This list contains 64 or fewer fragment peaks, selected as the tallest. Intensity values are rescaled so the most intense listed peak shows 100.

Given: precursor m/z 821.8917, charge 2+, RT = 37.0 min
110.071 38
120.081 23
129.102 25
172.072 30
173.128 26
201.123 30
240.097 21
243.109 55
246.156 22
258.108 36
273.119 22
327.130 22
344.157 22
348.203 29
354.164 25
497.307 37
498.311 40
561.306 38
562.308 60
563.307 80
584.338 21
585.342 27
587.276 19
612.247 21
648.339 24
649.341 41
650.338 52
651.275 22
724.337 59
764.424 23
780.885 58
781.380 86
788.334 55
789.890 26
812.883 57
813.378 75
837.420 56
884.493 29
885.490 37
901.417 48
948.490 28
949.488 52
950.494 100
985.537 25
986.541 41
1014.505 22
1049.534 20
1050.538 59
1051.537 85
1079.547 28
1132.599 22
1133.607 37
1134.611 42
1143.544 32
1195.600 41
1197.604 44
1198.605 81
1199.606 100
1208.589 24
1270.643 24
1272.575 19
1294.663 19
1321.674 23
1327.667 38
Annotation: 246.156 y2, 651.275 y5, 788.334 y6, 901.417 y7, 1014.505 y8, 1143.544 y9, 1272.575 y10, 258.108 b2, 587.276 y5-64, 724.337 y6-64, 837.420 y7-64, 1079.547 y9-64, 1208.589 y10-64, 1321.674 y11-64, 240.097 b2-18, 354.164 b3-17, 612.247 b5-17, 789.890 precursor-64^2, 812.883 precursor-18^2, 813.378 precursor-17^2, 110.071 imm H
Call: QELEEILHEM(ox)EAR (0.99)
Formula: C68H111N19O26S; Monoisotopic mass: 1641.7668 Da; Intensity explained: 29%; Cleavages seen: 8 of 12; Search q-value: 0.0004; From protein: Myosin-11 (MYH11, P35749); Location: 918-930; Protein's organism: Homo sapiens; Observed mass: 1641.769 Da

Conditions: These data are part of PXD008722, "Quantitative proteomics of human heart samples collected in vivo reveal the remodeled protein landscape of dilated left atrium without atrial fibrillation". Organism: Homo sapiens. Sample conditions: material: right atrium biopsy; clinical group: mitral valve regurgitation; fraction: 8. The proteins underwent trypsin digestion. Setup: Q Exactive, HCD.